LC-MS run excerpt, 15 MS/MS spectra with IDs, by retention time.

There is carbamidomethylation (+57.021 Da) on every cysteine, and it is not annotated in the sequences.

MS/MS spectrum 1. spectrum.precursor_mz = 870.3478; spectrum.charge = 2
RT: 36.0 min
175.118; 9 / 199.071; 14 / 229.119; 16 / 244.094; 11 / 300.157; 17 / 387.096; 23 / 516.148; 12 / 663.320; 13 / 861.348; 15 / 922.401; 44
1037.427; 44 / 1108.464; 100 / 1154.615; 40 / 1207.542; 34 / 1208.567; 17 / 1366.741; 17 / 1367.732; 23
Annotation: 175.118 is y_1 | 663.320 is y_6 | 922.401 is y_9 | 1037.427 is y_10 | 1108.464 is y_11 | 1207.542 is y_12 | 244.094 is b_2 | 387.096 is b_3-NH3 | 861.348 is p-H2O²⁺ | 229.119 is int EV | 300.157 is int EVA
ID: QDCEVADGSDCGGITR
Estimated probability: 90%
Alternatives: n/a

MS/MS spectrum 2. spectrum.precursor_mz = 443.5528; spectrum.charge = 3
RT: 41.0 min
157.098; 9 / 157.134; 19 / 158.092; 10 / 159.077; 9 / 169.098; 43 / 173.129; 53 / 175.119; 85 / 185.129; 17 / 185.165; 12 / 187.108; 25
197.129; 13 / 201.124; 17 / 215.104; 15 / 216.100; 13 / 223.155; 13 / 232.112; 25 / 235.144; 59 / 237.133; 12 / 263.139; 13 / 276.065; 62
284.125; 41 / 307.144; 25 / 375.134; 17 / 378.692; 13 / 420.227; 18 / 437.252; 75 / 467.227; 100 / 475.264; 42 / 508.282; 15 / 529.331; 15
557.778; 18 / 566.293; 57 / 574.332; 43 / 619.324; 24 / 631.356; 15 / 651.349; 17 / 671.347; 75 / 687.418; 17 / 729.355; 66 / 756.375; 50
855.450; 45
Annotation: 307.144 is y_2 | 420.227 is y_3 | 619.324 is y_5 | 756.375 is y_6 | 378.692 is y_6²⁺ | 855.450 is y_7 | 557.778 is y_9²⁺ | 215.104 is b_2 | 375.134 is b_3 | 187.108 is a_2
ID: VDCVVHAQLCK
Estimated probability: 99%
Alternatives: n/a

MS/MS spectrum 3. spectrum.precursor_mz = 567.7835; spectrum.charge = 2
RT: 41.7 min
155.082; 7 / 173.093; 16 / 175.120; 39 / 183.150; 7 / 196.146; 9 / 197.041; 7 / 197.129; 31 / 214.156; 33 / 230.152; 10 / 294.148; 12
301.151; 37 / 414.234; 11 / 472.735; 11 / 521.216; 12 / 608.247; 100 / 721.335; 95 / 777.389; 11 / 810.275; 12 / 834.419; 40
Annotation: 175.120 is y_1 | 521.216 is y_4 | 608.247 is y_5 | 721.335 is y_6 | 834.419 is y_7 | 173.093 is b_2 | 301.151 is b_3 | 414.234 is b_4 | 472.735 is y_8-H2O²⁺ | 155.082 is b_2-H2O
ID: TAQLISACDR
Estimated probability: 99%
Alternatives: n/a

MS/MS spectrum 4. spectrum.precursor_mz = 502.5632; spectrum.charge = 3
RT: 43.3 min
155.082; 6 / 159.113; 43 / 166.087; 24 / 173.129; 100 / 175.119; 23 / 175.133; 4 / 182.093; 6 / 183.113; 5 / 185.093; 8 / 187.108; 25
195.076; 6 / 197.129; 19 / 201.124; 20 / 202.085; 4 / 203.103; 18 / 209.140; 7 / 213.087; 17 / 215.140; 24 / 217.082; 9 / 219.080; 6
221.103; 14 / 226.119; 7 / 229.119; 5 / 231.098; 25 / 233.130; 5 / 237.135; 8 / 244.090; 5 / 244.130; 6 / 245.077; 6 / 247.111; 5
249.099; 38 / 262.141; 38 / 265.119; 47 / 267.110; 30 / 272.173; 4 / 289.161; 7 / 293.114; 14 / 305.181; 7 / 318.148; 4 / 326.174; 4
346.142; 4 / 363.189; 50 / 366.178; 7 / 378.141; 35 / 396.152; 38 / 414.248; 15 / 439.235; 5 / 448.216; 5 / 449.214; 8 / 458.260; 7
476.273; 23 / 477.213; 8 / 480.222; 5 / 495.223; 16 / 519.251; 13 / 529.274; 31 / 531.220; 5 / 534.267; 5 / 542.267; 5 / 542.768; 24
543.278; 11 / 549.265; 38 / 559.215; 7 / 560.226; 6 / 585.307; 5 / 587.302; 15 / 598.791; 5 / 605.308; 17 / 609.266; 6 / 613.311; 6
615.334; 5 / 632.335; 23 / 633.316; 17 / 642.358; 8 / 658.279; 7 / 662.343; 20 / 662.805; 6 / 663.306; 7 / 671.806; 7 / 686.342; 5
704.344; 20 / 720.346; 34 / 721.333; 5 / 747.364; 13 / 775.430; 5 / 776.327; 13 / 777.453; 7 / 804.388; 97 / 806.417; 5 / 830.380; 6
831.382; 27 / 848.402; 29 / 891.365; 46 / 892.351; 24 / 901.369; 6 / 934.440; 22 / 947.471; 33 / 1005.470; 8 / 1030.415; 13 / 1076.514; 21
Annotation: 262.141 is y_2 | 363.189 is y_3 | 476.273 is y_4 | 720.346 is y_6 | 848.402 is y_7 | 947.471 is y_8 | 542.768 is y_9²⁺ | 671.806 is y_11²⁺ | 293.114 is b_2 | 559.215 is b_4 | 658.279 is b_5 | 901.369 is b_7 | 1030.415 is b_8 | 244.130 is y_2-H2O | 458.260 is y_4-H2O | 587.302 is y_5-H2O | 831.382 is y_7-NH3 | 662.805 is y_11-H2O²⁺ | 265.119 is a_2 | 531.220 is a_4 | 366.178 is int EHV | 378.141 is int EEH-H2O | 396.152 is int EEH | 480.222 is int HVQD | 495.223 is int EEHV | 663.306 is y_11-H2O²⁺ iso1
ID: YEEHVQDELTDK
Estimated probability: 99%
Alternatives: n/a

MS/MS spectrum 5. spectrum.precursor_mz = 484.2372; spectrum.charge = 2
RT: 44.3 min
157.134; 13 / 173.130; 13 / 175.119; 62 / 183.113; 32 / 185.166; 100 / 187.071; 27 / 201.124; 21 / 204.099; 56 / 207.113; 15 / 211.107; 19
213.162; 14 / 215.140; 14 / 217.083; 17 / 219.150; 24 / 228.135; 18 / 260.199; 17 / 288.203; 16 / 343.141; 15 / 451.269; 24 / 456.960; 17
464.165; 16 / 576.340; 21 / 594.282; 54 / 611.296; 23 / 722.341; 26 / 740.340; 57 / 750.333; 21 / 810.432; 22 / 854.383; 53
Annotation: 175.119 is y_1 | 288.203 is y_2 | 451.269 is y_3 | 611.296 is y_4 | 740.340 is y_5 | 854.383 is y_6 | 228.135 is b_2 | 722.341 is y_5-H2O | 211.107 is b_2-NH3
ID: LNECYIR
Estimated probability: 99%
Alternatives: n/a

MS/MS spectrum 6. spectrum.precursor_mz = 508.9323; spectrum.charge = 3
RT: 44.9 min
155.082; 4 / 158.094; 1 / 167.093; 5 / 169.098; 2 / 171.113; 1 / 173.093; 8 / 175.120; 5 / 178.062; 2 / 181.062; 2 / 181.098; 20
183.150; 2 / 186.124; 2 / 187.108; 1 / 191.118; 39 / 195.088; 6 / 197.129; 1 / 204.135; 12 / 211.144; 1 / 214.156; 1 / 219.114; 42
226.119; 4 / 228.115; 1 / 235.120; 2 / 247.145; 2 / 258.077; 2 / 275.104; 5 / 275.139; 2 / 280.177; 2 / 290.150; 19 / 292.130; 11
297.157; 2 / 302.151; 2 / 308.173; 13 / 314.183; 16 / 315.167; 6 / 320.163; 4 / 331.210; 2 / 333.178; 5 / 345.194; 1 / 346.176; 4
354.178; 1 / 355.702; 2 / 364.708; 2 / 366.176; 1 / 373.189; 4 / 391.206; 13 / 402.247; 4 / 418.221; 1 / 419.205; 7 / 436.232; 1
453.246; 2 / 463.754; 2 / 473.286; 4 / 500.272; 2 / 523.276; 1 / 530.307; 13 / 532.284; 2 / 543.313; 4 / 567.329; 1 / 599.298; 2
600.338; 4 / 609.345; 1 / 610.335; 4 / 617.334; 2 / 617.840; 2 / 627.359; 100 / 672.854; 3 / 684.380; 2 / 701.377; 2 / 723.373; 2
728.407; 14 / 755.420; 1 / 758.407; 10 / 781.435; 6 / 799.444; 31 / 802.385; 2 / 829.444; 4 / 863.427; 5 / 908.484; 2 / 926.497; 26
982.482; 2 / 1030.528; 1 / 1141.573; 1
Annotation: 204.135 is y_2 | 333.178 is y_3 | 167.093 is y_3²⁺ | 543.313 is y_5 | 600.338 is y_6 | 701.377 is y_7 | 758.407 is y_8 | 829.444 is y_9 | 926.497 is y_10 | 463.754 is y_10²⁺ | 532.284 is y_11²⁺ | 617.334 is y_13²⁺ | 292.130 is b_2 | 599.298 is b_5 | 982.482 is b_10 | 186.124 is y_2-H2O | 187.108 is y_2-NH3 | 315.167 is y_3-H2O | 908.484 is y_10-H2O | 523.276 is y_11-H2O²⁺ | 672.854 is y_14-NH3²⁺ | 275.104 is b_2-NH3 | 617.840 is y_13²⁺ iso1
ID: YQIGHPAGTGPIEGK
Estimated probability: 99%
Alternatives: n/a

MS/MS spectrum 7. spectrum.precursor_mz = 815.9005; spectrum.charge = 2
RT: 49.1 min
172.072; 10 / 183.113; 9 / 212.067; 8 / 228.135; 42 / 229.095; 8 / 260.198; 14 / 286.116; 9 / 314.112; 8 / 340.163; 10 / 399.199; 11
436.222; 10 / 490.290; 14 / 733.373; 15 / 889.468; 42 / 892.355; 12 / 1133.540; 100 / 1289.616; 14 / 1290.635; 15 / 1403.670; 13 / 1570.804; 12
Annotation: 260.198 is y_2 | 490.290 is y_4 | 733.373 is y_6 | 889.468 is y_8 | 1133.540 is y_10 | 1289.616 is y_12 | 1403.670 is y_13 | 228.135 is b_2 | 399.199 is b_4 | 172.072 is int NG | 229.095 is int NN | 286.116 is int NNG
ID: INNGVDEGVNETEIK
Estimated probability: 99%
Alternatives: n/a

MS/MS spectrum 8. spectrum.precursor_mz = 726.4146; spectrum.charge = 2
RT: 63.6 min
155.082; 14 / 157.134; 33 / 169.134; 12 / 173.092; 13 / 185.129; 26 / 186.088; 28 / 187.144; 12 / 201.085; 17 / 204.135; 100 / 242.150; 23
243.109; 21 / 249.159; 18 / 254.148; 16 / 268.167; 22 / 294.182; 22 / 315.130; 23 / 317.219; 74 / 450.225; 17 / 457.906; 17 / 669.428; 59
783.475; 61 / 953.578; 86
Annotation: 204.135 is y_2 | 317.219 is y_3 | 669.428 is y_7 | 783.475 is y_8 | 953.578 is y_10 | 185.129 is b_2 | 157.134 is a_2 | 155.082 is int GP | 173.092 is int AE-CO | 186.088 is int NA | 201.085 is int AE | 242.150 is int AGI | 243.109 is int NAG | 254.148 is int GPV | 315.130 is int AEN
ID: IAENAGINGPVVIGK
Estimated probability: 90%
Alternatives: n/a

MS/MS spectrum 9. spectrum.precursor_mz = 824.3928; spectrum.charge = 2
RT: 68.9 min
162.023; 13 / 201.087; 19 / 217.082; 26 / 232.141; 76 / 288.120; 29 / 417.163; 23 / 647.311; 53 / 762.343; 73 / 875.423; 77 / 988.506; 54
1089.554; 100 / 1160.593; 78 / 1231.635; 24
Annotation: 232.141 is y_2 | 647.311 is y_6 | 762.343 is y_7 | 875.423 is y_8 | 988.506 is y_9 | 1089.554 is y_10 | 1160.593 is y_11 | 1231.635 is y_12 | 217.082 is b_2 | 288.120 is b_3 | 417.163 is b_4 | 201.087 is int AE
ID: TDAEAATLLDSNVDGR
Estimated probability: 99%
Alternatives: n/a

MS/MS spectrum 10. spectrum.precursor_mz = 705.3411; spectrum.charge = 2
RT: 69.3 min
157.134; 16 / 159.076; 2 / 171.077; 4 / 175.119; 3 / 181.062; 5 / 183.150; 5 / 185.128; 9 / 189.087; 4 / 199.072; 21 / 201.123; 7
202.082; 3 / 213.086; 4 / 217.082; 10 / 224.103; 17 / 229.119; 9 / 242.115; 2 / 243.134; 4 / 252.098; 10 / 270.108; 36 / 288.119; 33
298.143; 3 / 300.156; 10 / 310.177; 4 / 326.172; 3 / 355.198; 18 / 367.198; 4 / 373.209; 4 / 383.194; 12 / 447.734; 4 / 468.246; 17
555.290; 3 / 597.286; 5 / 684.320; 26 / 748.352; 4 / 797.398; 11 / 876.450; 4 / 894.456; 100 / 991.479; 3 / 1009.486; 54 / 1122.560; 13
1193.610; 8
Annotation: 310.177 is y_2 | 367.198 is y_3 | 468.246 is y_4 | 597.286 is y_5 | 684.320 is y_6 | 797.398 is y_7 | 894.456 is y_8 | 447.734 is y_8²⁺ | 1009.486 is y_9 | 1122.560 is y_10 | 1193.610 is y_11 | 217.082 is b_2 | 288.119 is b_3 | 876.450 is y_8-H2O | 991.479 is y_9-H2O | 199.072 is b_2-H2O | 270.108 is b_3-H2O | 383.194 is b_4-H2O | 189.087 is a_2 | 157.134 is int AI-CO | 159.076 is int SA | 185.128 is int AI | 201.123 is int LS | 213.086 is int DP | 229.119 is int ID | 300.156 is int AID | 326.172 is int IDP
ID: ESAIDPLSETGYK
Estimated probability: 99%
Alternatives: n/a

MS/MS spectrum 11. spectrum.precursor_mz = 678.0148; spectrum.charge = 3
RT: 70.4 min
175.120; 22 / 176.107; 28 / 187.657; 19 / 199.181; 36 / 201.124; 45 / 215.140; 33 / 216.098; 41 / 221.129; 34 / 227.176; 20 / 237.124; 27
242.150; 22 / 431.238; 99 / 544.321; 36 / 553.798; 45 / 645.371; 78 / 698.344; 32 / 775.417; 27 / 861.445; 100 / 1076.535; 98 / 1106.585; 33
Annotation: 175.120 is y_1 | 431.238 is y_4 | 544.321 is y_5 | 645.371 is y_6 | 861.445 is y_8 | 1076.535 is y_10 | 227.176 is b_2 | 698.344 is b_7-NH3 | 199.181 is a_2 | 201.124 is int LS | 215.140 is int TL | 216.098 is int NT | 242.150 is int LQ
ID: LLSNTDALQSQSETLANAR
Estimated probability: 90%
Alternatives: n/a

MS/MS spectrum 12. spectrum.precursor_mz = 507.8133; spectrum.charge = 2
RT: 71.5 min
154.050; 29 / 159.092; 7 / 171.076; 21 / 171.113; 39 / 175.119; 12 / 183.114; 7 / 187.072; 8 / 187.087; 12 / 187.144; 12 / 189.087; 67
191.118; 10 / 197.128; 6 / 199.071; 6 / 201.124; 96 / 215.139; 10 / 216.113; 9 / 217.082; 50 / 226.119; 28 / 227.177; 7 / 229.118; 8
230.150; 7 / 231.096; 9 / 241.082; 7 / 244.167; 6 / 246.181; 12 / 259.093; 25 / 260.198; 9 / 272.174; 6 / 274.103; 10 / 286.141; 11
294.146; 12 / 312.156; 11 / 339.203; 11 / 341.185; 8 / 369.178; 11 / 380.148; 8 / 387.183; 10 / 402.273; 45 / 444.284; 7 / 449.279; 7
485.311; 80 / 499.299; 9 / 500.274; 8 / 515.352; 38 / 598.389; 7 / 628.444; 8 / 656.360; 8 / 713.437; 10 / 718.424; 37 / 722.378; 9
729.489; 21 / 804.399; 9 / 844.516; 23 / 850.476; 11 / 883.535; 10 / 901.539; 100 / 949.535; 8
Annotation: 246.181 is y_2 | 402.273 is y_4 | 515.352 is y_5 | 628.444 is y_6 | 729.489 is y_7 | 844.516 is y_8 | 901.539 is y_9 | 171.113 is b_2 | 286.141 is b_3 | 387.183 is b_4 | 500.274 is b_5 | 883.535 is y_9-H2O | 369.178 is b_4-H2O | 499.299 is p-NH3²⁺ | 274.103 is int GDT
ID: IGDTIIGVVK
Estimated probability: 99%
Alternatives: n/a

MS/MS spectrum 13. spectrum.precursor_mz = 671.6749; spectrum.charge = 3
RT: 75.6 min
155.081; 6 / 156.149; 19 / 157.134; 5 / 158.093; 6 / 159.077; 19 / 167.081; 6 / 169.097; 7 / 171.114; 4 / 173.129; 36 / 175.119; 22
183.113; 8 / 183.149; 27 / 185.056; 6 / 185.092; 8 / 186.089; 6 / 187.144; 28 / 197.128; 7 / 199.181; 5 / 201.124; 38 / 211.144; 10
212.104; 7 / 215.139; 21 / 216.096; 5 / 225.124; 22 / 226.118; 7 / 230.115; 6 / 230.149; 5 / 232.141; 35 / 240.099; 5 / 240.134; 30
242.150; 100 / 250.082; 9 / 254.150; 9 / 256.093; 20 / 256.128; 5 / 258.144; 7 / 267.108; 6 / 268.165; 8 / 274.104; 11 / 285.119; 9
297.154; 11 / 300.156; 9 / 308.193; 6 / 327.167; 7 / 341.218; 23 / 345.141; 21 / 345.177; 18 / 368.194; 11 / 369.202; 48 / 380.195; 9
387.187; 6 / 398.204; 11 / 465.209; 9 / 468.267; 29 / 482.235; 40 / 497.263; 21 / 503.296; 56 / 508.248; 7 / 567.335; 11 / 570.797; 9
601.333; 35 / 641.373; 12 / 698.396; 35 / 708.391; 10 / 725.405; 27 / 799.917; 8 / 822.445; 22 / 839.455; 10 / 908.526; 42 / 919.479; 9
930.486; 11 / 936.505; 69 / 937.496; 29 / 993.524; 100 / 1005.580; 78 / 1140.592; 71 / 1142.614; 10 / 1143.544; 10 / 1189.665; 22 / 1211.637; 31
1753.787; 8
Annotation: 175.119 is y_1 | 232.141 is y_2 | 369.202 is y_3 | 468.267 is y_4 | 567.335 is y_5 | 725.405 is y_7 | 839.455 is y_8 | 936.505 is y_9 | 993.524 is y_10 | 497.263 is y_10²⁺ | 1140.592 is y_11 | 570.797 is y_11²⁺ | 1211.637 is y_12 | 258.144 is b_3 | 345.177 is b_4 | 158.093 is y_1-NH3 | 708.391 is y_7-NH3 | 919.479 is y_9-NH3 | 240.134 is b_3-H2O | 327.167 is b_4-H2O | 398.204 is b_5-H2O | 230.149 is a_3 | 212.104 is int SAA-H2O | 230.115 is int SAA | 256.093 is int DSA-H2O | 274.104 is int DSA | 300.156 is int ALD | 345.141 is int DSAA | 387.187 is int SALD
ID: GSISALDSAAFGPNGTVVHGR
Estimated probability: 99%
Alternatives: n/a

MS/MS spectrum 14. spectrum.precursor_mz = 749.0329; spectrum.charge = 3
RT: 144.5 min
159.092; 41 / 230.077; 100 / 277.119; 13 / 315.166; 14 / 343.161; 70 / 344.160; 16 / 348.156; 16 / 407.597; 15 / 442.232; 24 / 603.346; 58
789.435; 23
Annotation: 603.346 is y_7 | 230.077 is b_2 | 343.161 is b_3 | 442.232 is b_4 | 315.166 is a_3 | 277.119 is int FE | 348.156 is int FEA | 159.092 is W immonium
ID: DNLVIFEAFEDYWGGASAIK
Estimated probability: 90%
Alternatives: n/a

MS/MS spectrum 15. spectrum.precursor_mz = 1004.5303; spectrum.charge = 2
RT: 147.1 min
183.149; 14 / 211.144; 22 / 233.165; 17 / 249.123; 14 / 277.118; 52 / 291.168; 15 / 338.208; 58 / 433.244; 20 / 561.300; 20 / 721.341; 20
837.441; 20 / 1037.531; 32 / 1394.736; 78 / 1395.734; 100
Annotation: 291.168 is y_3 | 433.244 is y_5 | 561.300 is y_6 | 837.441 is y_8 | 1037.531 is y_10 | 1394.736 is y_13 | 338.208 is b_3 | 183.149 is int PL-CO | 211.144 is int PL | 249.123 is int FE-CO | 277.118 is int FE | 1395.734 is y_13 iso1
ID: [-17.0265]-QILFEPLFAEYIQAASGK
Estimated probability: 90%
Alternatives: n/a

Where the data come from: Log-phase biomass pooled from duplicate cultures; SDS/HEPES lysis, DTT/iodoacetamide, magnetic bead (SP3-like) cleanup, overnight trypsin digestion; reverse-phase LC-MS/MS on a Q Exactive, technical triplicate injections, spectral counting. Sample details: organism: Thalassiosira pseudonana; strain: CCMP1335; material: whole cells; treatment: cobalt added (no zinc); time: log phase; medium: EDTA-buffered trace metal seawater medium. Protein cleavage by trypsin. The instrument was Q Exactive.